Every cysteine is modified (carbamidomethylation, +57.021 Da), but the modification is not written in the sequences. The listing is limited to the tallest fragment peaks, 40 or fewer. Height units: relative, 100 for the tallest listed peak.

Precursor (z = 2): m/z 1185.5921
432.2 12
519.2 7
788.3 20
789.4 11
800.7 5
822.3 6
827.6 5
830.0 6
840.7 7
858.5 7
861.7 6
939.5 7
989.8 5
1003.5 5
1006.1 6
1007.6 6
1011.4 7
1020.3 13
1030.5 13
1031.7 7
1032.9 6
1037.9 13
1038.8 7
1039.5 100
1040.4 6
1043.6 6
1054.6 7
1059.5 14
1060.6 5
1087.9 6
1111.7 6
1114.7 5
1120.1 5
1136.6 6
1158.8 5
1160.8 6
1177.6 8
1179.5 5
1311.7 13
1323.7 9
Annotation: 788.3 is y8 | 1059.5 is y11 | 1311.7 is b13 | 432.2 is y4 | 789.4 is y8+i | 939.5 is b9 | 519.2 is y5 | 1054.6 is b10 | 822.3 is b8-H2O | 1060.6 is y11+i
Interpretation: KQEGPATQVDSAVGTLPATSPQST
Certainty: 0.90
Not ruled out: none in contention
Molecular formula: C99H164N28O39 | Mass error: -0.6 ppm | Intensity explained: 26% | Cleavages seen: 6 of 23 | Observed mass: 2369.170 Da | Residues whose order the peaks leave open: K1-V9, S11-V13, G14-L16, P17-T19, P21-T24

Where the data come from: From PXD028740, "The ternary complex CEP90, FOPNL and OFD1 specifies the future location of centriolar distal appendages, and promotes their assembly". The sample comes from Homo sapiens. The digest was prepared with trypsin. Mass spectrometer Orbitrap Fusion, fragmentation CID. Low-resolution MS/MS; allow 0.5 m/z on fragment masses.